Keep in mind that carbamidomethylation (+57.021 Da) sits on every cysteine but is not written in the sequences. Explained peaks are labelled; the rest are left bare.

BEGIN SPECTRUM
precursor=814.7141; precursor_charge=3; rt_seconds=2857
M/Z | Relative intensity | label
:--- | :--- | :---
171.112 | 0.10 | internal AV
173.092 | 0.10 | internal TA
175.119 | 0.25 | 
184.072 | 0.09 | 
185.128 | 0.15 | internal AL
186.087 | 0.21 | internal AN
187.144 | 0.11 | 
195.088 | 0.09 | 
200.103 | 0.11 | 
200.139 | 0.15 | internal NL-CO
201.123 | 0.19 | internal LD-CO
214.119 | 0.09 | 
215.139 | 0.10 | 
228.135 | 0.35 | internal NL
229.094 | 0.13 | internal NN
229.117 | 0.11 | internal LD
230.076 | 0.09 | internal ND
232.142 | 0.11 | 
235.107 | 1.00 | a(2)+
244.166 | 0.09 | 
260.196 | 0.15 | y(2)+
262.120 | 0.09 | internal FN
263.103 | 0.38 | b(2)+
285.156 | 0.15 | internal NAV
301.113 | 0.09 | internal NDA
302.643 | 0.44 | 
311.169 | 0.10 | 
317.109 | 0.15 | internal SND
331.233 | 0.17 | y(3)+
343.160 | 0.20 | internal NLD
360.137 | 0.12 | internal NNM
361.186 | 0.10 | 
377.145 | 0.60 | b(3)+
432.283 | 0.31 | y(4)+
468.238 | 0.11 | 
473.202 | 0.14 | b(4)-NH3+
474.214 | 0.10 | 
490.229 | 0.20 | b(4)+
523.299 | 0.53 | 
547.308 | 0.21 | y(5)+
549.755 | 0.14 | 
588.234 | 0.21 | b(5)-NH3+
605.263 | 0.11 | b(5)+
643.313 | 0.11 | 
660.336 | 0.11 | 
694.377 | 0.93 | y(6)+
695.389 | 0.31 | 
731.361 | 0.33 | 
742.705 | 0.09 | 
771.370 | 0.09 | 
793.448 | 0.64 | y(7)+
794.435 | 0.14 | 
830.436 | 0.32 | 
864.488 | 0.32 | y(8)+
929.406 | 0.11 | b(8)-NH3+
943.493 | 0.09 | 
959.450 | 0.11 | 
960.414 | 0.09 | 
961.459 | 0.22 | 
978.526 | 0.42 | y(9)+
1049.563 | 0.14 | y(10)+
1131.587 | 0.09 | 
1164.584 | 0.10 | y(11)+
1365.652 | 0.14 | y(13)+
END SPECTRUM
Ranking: {"DFNLDLNNMSNDANAVFDTALK": "99%"}
PTMs: none; Theoretical neutral mass: 2441.1169 Da; Precursor mass error: +1.5 ppm; Share of listed intensity explained: 65%; Backbone bonds with an ion: 15 of 21; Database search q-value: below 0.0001; Neutral mass: 2441.120 Da; Order taken from the database: D1-F2, L6-M9, S10-N11, L21-K22

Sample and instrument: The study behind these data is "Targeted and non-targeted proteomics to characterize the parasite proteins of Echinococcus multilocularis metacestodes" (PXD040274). The sample originates from Echinococcus multilocularis. Sample conditions: material: metacestode vesicle tissue; method: nanoLC C18, Q Exactive, data-dependent label-free. Enzyme used for proteolysis: trypsin. Fragmentation method: HCD.